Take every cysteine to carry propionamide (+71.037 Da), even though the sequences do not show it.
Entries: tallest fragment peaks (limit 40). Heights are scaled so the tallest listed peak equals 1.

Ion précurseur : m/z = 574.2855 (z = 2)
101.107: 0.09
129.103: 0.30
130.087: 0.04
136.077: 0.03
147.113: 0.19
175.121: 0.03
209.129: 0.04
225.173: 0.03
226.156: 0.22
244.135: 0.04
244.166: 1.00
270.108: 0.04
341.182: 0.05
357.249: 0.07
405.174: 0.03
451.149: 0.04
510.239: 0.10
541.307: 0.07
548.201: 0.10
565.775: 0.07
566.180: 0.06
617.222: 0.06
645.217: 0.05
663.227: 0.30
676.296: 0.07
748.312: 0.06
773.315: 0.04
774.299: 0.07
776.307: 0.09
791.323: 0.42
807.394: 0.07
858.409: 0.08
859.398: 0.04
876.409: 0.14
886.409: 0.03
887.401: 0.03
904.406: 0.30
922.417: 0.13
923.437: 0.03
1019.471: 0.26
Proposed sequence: KPDGYDDIPK, 0.99
Modifications: none; Formula: C51H78N12O18; Calculated mass: 1146.5557 Da; Precursor error: +0.6 ppm; Backbone bonds with an ion: 7 of 9; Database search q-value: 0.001; Neutral mass: 1146.556 Da; Residues whose order the peaks leave open: G4-D6
What each peak is:
101.107: 0.09 a1
129.103: 0.30 y1-H2O
130.087: 0.04 y1-NH3
136.077: 0.03 imm. Y
147.113: 0.19 y1
175.121: 0.03 ?
209.129: 0.04 b2-NH3
225.173: 0.03 ?
226.156: 0.22 b2
244.135: 0.04 ?
244.166: 1.00 y2
270.108: 0.04 internal-PDG
341.182: 0.05 b3
357.249: 0.07 y3
405.174: 0.03 ?
451.149: 0.04 internal-DGYD
510.239: 0.10 y9++
541.307: 0.07 ?
548.201: 0.10 internal-PDGYD
565.775: 0.07 precursor-NH3++
566.180: 0.06 ?
617.222: 0.06 ?
645.217: 0.05 ?
663.227: 0.30 internal-PDGYDD
676.296: 0.07 b6
748.312: 0.06 ?
773.315: 0.04 b7-H2O
774.299: 0.07 b7-NH3
776.307: 0.09 ?
791.323: 0.42 b7
807.394: 0.07 y7
858.409: 0.08 ?
859.398: 0.04 ?
876.409: 0.14 a8
886.409: 0.03 ?
887.401: 0.03 ?
904.406: 0.30 b8
922.417: 0.13 y8
923.437: 0.03 ?
1019.471: 0.26 y9

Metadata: This sample is of Arabidopsis thaliana origin. Proteins were digested with trypsin. Run on LTQ Orbitrap Elite, fragmented with HCD.